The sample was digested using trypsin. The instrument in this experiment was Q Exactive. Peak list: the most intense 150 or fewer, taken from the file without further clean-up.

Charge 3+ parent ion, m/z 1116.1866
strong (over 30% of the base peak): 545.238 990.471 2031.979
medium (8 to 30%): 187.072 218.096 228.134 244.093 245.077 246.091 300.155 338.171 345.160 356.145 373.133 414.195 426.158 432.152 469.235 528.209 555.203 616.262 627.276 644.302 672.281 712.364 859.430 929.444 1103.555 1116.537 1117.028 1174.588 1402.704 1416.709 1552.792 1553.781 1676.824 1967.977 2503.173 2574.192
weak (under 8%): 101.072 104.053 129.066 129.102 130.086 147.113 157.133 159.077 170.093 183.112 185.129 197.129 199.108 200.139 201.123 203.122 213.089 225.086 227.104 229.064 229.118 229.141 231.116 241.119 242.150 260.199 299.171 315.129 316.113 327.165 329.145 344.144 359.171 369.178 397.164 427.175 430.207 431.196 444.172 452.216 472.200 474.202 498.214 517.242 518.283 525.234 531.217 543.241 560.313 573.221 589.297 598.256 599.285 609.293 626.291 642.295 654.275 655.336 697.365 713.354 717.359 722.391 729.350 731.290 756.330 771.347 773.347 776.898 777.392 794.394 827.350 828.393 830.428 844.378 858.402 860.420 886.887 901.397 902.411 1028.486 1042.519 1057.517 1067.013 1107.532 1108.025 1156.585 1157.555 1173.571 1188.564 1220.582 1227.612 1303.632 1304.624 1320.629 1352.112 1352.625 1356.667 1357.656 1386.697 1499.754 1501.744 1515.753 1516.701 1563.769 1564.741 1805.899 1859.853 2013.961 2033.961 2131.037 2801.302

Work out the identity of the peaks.
y1: 147.113
y2: 260.199
y4: 518.283
y5: 655.336
y6: 712.364
y7: 859.430
y8: 990.471
y9: 1103.555
y10: 1174.588
y11: 1303.632
y12: 1416.709
y13: 1563.769
y14: 1676.824
y15: 1805.899
y17: 2031.979
y18: 2131.037
y22: 2503.173
y23: 2574.192
y24++: 1352.112
b2: 187.072
b3: 300.155
b4: 414.195
b5: 545.238
b6: 644.302
b7: 773.347
b8: 844.378
b9: 901.397
y1-H2O: 129.102
y1-NH3: 130.086
y10-H2O: 1156.585
y10-NH3: 1157.555
y13-CH4SO: 1499.754
y17-CH4SO: 1967.977
y17-H2O: 2013.961
y18-NH3++: 1057.517
b4-NH3: 397.164
b5-NH3: 528.209
b6-H2O: 626.291
b6-NH3: 627.276
b7-NH3: 756.330
b8-NH3: 827.350
a2: 159.077
a5: 517.242
int(AG-CO): 101.072
int(AG): 129.066
int(AI-CO): 157.133
int(AI): 185.129
int(VP): 197.129
int(PE-CO): 199.108
int(IN-CO): 200.139
int(VE-CO): 201.123
int(MV-CO): 203.122
int(NM-CO): 218.096
int(PE): 227.104
int(IN): 228.134
int(VE): 229.118
int(MV): 231.116
int(GAD): 244.093
int(DE): 245.077
int(NM): 246.091
int(AIN): 299.171
int(AGAD): 315.129
int(ADE): 316.113
int(EAGA): 329.145
int(DEV): 344.144
int(NMV): 345.160
int(PEE): 356.145
int(INM): 359.171
int(GADE): 373.133
int(MVEA): 431.196
int(NMVE): 474.202
int(PEEIM(+15.99)): 616.262
int(PEEIM(+15.99)L): 729.350
M immonium: 104.053
y24++ isotope: 1352.625

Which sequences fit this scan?
DAINMVEAGADEVPEEIM(+15.99)LEAIMFGHEEIK (99%)

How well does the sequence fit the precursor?
We calculate m/z 1116.1891, so the error is -2.2 ppm.